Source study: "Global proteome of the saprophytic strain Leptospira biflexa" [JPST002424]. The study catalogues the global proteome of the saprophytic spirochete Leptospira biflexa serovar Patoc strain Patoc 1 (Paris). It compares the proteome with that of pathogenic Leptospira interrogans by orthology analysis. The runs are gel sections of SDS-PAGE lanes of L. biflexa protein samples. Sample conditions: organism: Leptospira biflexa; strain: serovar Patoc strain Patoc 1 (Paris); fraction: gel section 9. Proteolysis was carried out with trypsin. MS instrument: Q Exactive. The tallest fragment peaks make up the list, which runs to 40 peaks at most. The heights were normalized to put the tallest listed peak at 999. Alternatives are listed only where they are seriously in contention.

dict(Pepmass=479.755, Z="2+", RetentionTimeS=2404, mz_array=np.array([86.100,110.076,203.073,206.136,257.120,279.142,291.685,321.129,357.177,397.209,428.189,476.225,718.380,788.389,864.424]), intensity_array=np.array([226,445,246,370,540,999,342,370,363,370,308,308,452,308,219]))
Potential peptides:
  GLVYESYK (0.90)
Chemical formula: C45H67N9O14; Monoisotopic mass: 957.4807 Da; Intensity explained: 12%; Bonds covered: 2 of 7; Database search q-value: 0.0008
Assigned peaks:
397.21 → y3
788.39 → y6